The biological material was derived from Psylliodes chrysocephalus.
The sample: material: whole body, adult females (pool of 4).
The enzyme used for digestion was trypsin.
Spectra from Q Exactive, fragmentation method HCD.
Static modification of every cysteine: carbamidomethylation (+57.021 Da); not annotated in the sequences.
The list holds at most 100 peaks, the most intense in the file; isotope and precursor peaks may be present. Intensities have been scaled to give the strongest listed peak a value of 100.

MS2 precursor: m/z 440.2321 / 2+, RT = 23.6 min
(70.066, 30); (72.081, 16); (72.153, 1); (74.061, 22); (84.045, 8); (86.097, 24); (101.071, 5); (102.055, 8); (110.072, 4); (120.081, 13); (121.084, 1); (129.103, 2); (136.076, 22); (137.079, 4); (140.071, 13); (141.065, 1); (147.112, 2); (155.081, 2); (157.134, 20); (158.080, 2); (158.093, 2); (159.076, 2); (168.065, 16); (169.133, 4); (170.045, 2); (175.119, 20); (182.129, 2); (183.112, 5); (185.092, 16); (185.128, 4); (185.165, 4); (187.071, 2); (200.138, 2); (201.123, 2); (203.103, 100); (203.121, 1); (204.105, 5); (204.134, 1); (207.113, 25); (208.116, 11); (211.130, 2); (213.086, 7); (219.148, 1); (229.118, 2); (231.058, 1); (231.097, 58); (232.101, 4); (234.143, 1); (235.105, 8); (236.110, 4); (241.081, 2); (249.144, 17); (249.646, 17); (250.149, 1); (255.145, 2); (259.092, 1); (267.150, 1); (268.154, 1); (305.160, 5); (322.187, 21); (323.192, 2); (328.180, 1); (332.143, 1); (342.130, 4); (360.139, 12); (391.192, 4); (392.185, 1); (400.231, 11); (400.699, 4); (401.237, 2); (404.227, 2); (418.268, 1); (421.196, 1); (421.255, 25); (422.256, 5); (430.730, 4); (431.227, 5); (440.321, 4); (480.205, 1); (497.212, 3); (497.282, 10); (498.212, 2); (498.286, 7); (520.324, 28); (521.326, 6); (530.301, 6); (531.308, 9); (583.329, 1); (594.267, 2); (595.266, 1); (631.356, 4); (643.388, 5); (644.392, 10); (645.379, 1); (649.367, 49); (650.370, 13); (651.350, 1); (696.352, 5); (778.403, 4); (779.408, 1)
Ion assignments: [(175.119, "y1"), (322.187, "y2"), (421.255, "y3"), (520.324, "y4"), (649.367, "y5"), (778.403, "y6"), (231.097, "b2"), (360.139, "b3"), (158.093, "y1-NH3"), (305.160, "y2-NH3"), (404.227, "y3-NH3"), (631.356, "y5-H2O"), (213.086, "b2-H2O"), (342.130, "b3-H2O"), (74.061, "a1"), (203.103, "a2"), (332.143, "a3"), (431.227, "p-H2O 2+"), (201.123, "int(EV-CO)"), (229.118, "int(EV)"), (241.081, "int(EE-H2O)"), (259.092, "int(EE)"), (72.081, "imm. V"), (84.045, "imm. E-H2O"), (102.055, "imm. E"), (120.081, "imm. F"), (121.084, "imm. F isotope"), (204.105, "a2 isotope"), (232.101, "b2 isotope"), (323.192, "y2 isotope"), (422.256, "y3 isotope"), (521.326, "y4 isotope"), (650.370, "y5 isotope"), (779.408, "y6 isotope")]
Ranking:
1. TEEVVFR 99%
PTMs: none
Monoisotopic mass: 878.4498 Da
Intensity explained: 54%
Bonds covered: 6 of 6
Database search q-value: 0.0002
From protein: Triosephosphate isomerase (PSYICH_LOCUS10982, A0A9P0GCX0)
Order not shown by the fragments: none